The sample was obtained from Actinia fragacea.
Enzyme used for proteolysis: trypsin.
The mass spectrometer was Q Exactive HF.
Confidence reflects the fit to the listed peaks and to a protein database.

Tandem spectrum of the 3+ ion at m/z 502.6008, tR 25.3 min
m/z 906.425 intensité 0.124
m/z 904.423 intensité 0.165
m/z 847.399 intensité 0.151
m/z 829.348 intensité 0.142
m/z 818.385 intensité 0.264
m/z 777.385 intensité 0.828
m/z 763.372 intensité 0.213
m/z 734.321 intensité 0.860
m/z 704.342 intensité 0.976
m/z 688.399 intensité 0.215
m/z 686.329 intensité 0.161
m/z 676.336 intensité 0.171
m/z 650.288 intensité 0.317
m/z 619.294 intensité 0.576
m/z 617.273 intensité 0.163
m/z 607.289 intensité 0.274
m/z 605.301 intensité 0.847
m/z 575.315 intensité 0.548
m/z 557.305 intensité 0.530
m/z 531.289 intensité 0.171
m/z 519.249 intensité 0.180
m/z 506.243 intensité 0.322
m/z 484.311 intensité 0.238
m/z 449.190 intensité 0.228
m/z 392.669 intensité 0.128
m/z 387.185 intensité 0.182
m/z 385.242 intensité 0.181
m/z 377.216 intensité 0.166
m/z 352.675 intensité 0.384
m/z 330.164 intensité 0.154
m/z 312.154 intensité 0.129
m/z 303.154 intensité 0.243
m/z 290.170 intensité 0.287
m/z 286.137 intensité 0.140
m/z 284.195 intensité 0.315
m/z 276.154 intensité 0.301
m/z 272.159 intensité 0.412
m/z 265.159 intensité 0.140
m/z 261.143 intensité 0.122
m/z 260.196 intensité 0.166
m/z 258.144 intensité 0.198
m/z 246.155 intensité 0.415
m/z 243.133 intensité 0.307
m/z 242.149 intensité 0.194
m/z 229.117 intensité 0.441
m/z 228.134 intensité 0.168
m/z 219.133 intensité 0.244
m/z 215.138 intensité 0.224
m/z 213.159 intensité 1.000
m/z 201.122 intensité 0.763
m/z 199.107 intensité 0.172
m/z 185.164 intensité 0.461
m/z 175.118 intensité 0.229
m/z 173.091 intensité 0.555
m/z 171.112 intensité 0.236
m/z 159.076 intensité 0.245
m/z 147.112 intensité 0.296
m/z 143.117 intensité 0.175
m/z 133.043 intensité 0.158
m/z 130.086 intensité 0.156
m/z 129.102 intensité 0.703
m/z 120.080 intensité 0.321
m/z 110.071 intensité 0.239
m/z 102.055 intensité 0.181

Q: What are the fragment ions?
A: 147.112 = y_1 +K | 276.154 = y_2 +E | 506.243 = y_4 +TE | 607.289 = y_5 +T | 704.342 = y_6 +P | 352.675 = y_6 2+ | 818.385 = y_7 +N | 377.216 = b_3 +KTF | 575.315 = b_5 +PT | 688.399 = b_6 +I | 129.102 = y_1-H2O | 130.086 = y_1-NH3 | 258.144 = y_2-H2O | 387.185 = y_3-H2O | 686.329 = y_6-H2O | 557.305 = b_5-H2O | 102.055 = imm E | 120.080 = imm F

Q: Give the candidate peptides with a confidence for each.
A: KTFPTINPTTEEK (prob. 0.99)

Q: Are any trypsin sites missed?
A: It contains 1, located after K1.

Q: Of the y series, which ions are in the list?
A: y1, y2, y4, y5, y6 and y7.

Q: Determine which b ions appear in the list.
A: b3, b5 and b6.